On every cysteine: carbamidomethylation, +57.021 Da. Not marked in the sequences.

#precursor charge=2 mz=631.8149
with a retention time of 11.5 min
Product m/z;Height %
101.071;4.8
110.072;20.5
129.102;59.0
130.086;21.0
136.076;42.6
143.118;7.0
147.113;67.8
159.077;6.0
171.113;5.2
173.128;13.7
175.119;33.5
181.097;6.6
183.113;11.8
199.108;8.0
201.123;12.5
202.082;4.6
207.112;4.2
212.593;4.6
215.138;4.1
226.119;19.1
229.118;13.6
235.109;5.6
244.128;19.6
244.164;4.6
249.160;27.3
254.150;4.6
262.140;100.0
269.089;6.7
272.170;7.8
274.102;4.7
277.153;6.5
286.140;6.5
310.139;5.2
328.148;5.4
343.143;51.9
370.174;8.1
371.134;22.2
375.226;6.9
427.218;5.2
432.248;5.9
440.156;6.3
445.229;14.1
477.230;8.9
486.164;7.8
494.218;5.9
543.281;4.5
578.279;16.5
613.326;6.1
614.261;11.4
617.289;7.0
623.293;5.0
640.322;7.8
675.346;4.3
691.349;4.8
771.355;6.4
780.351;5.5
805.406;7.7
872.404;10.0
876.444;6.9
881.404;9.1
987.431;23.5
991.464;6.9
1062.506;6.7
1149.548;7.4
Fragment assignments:
129.102: y1-H2O
130.086: y1-NH3
147.113: y1
173.128: a2
183.113: b2-H2O
201.123: b2
244.164: a3
254.150: b3-H2O
274.102: int(SAD)
477.230: y4
578.279: y5
805.406: y7
876.444: y8
991.464: y9
1062.506: y10
1149.548: y11
Candidate peptides: {"LSADANITSNEK": "high, 99%"}
Molecular formula: C51H87N15O22; Monoisotopic mass: 1261.6150 Da; Mass error: +0.2 ppm; Intensity explained: 30%; Bonds covered: 8 of 11; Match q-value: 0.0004; Taxon: Saccharomyces cerevisiae; Termini: one end was not made by the enzyme

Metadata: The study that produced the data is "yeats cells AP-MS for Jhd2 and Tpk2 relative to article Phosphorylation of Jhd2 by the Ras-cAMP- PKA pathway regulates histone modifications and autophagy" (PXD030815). This sample is of Saccharomyces cerevisiae origin. The protease here was trypsin. Instrument and fragmentation method: Q Exactive HF, HCD.